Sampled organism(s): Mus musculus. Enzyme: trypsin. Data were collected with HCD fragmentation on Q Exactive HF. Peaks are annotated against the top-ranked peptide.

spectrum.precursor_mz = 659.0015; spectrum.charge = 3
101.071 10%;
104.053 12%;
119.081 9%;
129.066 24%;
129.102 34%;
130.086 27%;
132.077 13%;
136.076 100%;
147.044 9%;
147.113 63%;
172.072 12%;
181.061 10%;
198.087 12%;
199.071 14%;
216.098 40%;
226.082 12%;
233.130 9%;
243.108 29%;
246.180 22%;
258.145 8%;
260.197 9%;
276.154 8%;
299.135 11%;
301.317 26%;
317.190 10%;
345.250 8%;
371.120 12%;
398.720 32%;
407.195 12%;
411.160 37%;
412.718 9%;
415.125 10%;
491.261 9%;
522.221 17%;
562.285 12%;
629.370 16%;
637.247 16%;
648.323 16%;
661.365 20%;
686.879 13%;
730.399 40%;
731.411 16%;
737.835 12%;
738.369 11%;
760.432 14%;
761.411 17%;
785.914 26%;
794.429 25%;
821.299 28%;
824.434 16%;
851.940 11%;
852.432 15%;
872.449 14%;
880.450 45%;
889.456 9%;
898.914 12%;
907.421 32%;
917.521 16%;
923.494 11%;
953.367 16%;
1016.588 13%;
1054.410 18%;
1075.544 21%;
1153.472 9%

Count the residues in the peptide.
It contains 17 residues.

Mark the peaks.
immonium Q	101.071
y1-H2O	129.102
y1-NH3	130.086
y1	147.113
b2-H2O	198.087
b2-NH3	199.071
b2	216.098
y2	246.180
y3	345.250
b4-NH3	371.120
y10++	629.370
y11++	686.879
y12++	730.399
y13-NH3++	785.914
y13++	794.429
y14++	851.940
y15++	880.450
y7	917.521
y8	1016.588

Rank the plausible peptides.
TNGDQSDQLVWRTEVVK
Match confidence: confident, 99%